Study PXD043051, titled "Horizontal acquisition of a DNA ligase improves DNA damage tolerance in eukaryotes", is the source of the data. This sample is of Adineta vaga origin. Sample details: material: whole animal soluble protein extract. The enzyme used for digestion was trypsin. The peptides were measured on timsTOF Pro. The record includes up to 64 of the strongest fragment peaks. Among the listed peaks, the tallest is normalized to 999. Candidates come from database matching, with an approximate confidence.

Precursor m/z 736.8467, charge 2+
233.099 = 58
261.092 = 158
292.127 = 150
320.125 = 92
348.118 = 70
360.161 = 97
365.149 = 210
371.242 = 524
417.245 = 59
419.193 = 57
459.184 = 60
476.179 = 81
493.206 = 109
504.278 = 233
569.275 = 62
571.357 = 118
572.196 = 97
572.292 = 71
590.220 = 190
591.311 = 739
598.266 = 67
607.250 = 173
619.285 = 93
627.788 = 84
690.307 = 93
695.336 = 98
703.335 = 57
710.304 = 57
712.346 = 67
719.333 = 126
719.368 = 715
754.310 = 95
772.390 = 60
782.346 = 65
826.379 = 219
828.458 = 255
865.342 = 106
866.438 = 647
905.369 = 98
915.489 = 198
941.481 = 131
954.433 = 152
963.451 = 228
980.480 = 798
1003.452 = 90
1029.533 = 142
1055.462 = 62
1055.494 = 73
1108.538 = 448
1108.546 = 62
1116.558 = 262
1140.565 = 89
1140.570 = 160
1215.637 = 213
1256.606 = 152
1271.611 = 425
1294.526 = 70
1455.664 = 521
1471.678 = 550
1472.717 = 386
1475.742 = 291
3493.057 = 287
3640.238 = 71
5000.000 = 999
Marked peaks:
mz,ion
348.12,b3-NH3
365.15,b3
417.25,y3
476.18,b4-NH3
493.21,b4
504.28,y4
590.22,b5-NH3
591.31,y5
607.25,b5
627.79,y10-NH3²⁺
719.37,y6
754.31,b6
865.34,b7-NH3
866.44,y7
963.45,y8-NH3
980.48,y8
1108.54,y9
1271.61,y10
Proposed peptide: SNYQNFQSSLER
Match probability: 99%
Modified residues: none
Theoretical neutral mass: 1471.6692 Da
Precursor error: +6.6 ppm
Cleavages seen: 8 of 11
Precursor neutral mass: 1471.679 Da
Order taken from the database: S1-N2, L10-R12